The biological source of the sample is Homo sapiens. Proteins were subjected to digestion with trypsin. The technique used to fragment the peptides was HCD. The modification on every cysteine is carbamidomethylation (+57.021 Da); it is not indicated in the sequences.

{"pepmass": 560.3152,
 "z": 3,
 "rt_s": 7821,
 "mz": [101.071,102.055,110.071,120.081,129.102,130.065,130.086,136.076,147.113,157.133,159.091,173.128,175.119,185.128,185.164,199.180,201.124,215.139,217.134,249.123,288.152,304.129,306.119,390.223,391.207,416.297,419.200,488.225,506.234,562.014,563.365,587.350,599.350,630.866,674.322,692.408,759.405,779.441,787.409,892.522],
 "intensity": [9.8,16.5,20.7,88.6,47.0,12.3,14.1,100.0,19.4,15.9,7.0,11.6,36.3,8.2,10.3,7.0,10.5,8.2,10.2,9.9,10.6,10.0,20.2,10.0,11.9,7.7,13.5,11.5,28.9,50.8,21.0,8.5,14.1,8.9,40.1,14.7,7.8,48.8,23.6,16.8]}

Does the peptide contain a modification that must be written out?
Yep: cyclisation to pyroglutamate on the N-terminus.

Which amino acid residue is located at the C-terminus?
R = arginine.

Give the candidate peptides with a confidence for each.
[-17.0265]-QGHISPALLSEFLKR
P(correct): 99%
Lower-ranked matches: nothing close

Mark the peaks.
175.119  y1
416.297  y3
563.365  y4
692.408  y5
779.441  y6
390.223  y6++
892.522  y7
587.350  y10++
630.866  y11++
306.119  b3
419.200  b4
506.234  b5
674.322  b7
787.409  b8
488.225  b5-H2O
391.207  a4
157.133  internal AL-CO
173.128  internal IS-CO
185.128  internal AL
201.124  internal IS
101.071  Imm-Q
102.055  Imm-E
110.071  Imm-H
120.081  Imm-F

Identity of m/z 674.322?
mz=674.322; ion=b7; description=the first 7 residues (QGHISPA), charge 1+

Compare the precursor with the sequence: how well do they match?
The expected m/z is 560.3140, making the error +2.1 ppm.

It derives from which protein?
Cytochrome b5 reductase 4 (CYB5R4, Q7L1T6), residues 467 to 481.